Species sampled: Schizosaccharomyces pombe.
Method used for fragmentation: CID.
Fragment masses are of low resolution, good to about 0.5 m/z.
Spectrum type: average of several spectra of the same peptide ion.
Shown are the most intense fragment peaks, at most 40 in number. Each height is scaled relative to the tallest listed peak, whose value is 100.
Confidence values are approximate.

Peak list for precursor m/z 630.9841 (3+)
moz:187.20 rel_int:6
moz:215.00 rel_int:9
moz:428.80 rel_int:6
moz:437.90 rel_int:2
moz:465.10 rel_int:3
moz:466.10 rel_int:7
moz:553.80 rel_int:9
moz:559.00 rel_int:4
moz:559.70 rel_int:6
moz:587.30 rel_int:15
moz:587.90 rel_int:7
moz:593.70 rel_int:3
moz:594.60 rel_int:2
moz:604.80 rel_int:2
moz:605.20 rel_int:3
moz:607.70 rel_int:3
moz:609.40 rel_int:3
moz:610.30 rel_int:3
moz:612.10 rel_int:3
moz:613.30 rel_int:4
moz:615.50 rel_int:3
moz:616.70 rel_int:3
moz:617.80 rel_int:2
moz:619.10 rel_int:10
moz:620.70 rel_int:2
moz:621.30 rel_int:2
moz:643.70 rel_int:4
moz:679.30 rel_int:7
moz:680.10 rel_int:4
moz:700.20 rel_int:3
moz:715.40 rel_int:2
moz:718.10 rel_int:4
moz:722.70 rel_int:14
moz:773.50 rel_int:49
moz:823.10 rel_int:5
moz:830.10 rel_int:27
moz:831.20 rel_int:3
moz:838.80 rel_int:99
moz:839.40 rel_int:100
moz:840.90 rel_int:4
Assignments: y10++ at 559.00, y13++ +ALG at 679.30, y14++ +S at 722.70, y15++ +T at 773.50, y16++ +M at 839.40, b2+ +TL at 215.00, b6+ at 605.20, y16-H2O++ at 830.10, y16-H2O+++ at 553.80, a2+ at 187.20, y11++ or b6-H2O+ at 587.30
Assignment: TLMTSALGFLDGHGSVER - 90%
Mods: none | Chemical formula: C81H131N23O27S | Intensity explained: 54% | Backbone bonds with an ion: 6 of 17 | From protein: Alkali-sensitive linkage protein 1 (asl1, Q09788) | Taxon: Schizosaccharomyces pombe | Stretches of unproven order: T1-L2, L7-G8, F9-R18